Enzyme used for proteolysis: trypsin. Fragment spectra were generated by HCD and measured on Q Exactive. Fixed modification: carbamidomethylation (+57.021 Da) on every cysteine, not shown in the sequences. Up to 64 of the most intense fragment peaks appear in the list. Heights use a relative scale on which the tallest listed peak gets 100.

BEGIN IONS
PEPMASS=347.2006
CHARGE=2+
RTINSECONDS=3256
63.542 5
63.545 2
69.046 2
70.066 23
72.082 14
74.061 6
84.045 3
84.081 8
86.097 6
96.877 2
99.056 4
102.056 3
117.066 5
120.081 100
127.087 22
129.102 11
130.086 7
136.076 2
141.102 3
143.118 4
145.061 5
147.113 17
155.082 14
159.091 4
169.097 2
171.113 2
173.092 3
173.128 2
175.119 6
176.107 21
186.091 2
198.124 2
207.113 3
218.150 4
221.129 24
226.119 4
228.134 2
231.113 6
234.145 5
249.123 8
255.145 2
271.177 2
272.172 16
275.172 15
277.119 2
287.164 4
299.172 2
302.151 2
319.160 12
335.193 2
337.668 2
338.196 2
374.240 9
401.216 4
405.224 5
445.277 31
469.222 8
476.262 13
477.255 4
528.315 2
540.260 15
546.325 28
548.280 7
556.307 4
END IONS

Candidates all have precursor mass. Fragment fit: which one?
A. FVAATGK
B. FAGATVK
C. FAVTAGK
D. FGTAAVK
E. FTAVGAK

FTAVGAK, choice E. Count the b and y ions that match: 2 for A, 2 for B, 3 for C, 2 for D and 7 for E.

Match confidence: secure, 99%
Assigned peaks: y1 147.11 | y2 218.15 | y3 275.17 | y4 374.24 | y5 445.28 | y6 546.33 | b2 249.12 | y1-H2O 129.10 | y1-NH3 130.09 | y6-H2O 528.32 | b2-H2O 231.11 | b3-H2O 302.15 | b4-H2O 401.22 | a2 221.13 | p-H2O^2 338.20 | internal AV-CO 143.12 | internal TA-H2O 155.08 | internal AV 171.11 | internal TA 173.09 | internal AVG 228.13 | internal AVGA 299.17 | immonium V 72.08 | immonium T 74.06 | immonium K-NH3 84.08 | immonium F 120.08